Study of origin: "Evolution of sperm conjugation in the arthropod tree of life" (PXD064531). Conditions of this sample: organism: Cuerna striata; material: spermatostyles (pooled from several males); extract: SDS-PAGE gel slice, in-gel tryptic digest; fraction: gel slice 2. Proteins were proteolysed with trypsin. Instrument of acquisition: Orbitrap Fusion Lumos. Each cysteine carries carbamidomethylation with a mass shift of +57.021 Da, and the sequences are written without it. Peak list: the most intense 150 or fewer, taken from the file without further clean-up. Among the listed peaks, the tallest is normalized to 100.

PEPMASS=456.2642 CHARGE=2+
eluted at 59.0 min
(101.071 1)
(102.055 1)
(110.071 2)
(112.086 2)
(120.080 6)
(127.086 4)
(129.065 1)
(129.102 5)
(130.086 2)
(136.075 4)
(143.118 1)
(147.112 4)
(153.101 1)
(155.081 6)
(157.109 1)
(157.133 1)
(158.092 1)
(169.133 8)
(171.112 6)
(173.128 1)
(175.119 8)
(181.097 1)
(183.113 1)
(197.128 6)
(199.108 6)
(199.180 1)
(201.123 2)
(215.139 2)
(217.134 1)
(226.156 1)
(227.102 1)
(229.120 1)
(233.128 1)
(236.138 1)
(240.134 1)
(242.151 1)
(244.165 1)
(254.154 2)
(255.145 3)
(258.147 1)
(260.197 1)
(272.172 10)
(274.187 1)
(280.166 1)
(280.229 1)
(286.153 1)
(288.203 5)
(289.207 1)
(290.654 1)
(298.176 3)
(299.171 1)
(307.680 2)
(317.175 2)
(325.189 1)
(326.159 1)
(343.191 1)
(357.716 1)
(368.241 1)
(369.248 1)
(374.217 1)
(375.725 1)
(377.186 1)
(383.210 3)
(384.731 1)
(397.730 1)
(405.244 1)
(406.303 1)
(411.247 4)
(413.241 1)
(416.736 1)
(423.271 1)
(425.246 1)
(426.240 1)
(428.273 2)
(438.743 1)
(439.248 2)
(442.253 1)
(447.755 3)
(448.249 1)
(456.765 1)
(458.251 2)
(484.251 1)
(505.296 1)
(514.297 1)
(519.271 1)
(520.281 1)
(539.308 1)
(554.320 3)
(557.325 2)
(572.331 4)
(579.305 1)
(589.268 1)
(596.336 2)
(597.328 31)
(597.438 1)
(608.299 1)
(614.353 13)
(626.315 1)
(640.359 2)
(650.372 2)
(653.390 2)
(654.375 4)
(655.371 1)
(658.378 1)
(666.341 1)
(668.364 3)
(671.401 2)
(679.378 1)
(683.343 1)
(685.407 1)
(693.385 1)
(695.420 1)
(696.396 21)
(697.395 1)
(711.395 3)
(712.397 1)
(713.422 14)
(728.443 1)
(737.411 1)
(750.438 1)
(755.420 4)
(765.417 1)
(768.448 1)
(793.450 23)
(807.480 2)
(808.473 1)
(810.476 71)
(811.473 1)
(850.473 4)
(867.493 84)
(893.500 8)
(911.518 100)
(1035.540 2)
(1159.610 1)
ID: TPVWRPR
Chance of being right: 99%
Mods: none; Calculated monoisotopic mass: 910.5137 Da; Matched intensity: 60%; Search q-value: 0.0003; Protein match: Radial spoke head 1 homolog (g.18196, A0A1B6FDP7); Termini: one end was not made by the enzyme; Order taken from the database: none
Fragment assignments:
ion	m/z
parent	911.518
y6	810.476
y4-17	597.328
y6-17	793.450
y5-17	696.396
y5	713.422
y4	614.353
y2	272.172
y1	175.119
int PV-28	169.133
int PV	197.128
a2	171.112
b2	199.108
y3-17	411.247
int PVW	383.210
b3	298.176
parent-17^2	447.755
y2-17	255.145
imm R-17	112.086
y3	428.273
y4^2	307.680
b5	640.359
b6	737.411
b3-18	280.166
int VW	286.153
y1-18	157.109
int PVWR	539.308
y1-17	158.092
b2-18	181.097
b4	484.251
int VWR	442.253
y6 13C	811.473
y5-17 13C	697.395